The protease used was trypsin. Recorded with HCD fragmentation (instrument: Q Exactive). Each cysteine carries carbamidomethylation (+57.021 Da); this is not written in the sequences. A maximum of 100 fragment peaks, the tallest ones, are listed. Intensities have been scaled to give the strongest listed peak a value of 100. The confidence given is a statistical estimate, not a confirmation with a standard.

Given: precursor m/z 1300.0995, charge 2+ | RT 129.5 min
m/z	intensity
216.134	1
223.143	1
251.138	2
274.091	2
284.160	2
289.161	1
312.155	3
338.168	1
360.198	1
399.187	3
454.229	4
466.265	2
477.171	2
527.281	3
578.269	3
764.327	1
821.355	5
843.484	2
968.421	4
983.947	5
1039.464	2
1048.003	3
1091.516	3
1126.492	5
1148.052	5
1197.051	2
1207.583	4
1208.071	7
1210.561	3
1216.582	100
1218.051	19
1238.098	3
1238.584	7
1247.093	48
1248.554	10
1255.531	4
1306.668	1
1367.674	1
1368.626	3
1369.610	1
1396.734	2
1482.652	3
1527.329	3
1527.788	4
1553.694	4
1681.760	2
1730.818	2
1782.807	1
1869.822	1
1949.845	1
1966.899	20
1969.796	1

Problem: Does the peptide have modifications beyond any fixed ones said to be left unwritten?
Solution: Yes, as follows: acetylation on the N-terminus and oxidation on M1.

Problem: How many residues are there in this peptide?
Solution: 24 amino acid residues.

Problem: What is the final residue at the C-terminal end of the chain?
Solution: That is arginine (R).

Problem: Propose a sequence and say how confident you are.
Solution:
1. [+42.0106]-M[+15.9949]DLSKPSTQANLESAFGGESMANR	strong, 90%

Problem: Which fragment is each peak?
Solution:
289.161  y(2)
360.198  y(3)
578.269  y(5)
764.327  y(7)
821.355  y(8)
968.421  y(9)
983.947  y(19)²⁺
1039.464  y(10)
1048.003  y(20)²⁺
1091.516  y(21)²⁺
1126.492  y(11)
1148.052  y(22)²⁺
1197.051  y(23)-NH3²⁺
1255.531  y(12)
1368.626  y(13)
1482.652  y(14)
1553.694  y(15)
1681.760  y(16)
1782.807  y(17)
1869.822  y(18)
1949.845  y(19)-NH3
1966.899  y(19)

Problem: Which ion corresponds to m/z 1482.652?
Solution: The signal at m/z 1482.652 is annotated y(14): the last 14 residues (NLESAFGGESMANR), charge 1+.

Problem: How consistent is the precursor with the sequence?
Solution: theoretical_mz=1300.0918; error=+5.9 ppm.